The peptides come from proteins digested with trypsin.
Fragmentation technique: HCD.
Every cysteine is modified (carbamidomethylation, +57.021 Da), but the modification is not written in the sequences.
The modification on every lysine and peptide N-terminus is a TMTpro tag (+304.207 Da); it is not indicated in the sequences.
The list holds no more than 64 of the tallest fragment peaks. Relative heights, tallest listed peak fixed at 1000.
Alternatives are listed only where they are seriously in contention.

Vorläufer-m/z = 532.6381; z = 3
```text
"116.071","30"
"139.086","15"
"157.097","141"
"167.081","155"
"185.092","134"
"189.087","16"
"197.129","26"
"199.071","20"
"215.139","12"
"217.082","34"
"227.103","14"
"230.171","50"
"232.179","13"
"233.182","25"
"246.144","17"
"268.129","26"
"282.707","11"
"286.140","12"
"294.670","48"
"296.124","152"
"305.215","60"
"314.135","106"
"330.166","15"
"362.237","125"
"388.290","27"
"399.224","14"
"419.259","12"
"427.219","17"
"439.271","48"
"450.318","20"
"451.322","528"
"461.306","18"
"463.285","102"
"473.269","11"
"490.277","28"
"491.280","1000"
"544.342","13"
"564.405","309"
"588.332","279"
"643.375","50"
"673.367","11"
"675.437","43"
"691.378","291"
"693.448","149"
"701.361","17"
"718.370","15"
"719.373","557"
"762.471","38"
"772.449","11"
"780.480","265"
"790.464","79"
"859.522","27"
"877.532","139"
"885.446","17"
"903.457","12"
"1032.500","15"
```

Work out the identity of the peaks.
y1 at 451.322, y2 at 564.405, y2++ at 282.707, y3 at 693.448, y4 at 780.480, y5 at 877.532, y5++ at 439.271, b1 at 362.237, b2 at 491.280, b3 at 588.332, b4 at 719.373, b6 at 903.457, b7 at 1032.500, y3-H2O at 675.437, y4-H2O at 762.471, y5-H2O at 859.522, b2-H2O at 473.269, b4-H2O at 701.361, b6-H2O at 885.446, a2 at 463.285, a4 at 691.378, internal-PS-CO at 157.097, internal-PS-H2O at 167.081, internal-PS at 185.092, internal-SE-CO at 189.087, internal-SE-H2O at 199.071, internal-SE at 217.082, internal-EP at 227.103, internal-PSE-H2O at 296.124, internal-PSE at 314.135, internal-SEL at 330.166, internal-PSEL at 427.219, whole tag at 305.215

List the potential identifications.
* GEPMPSELK (prob. 0.99)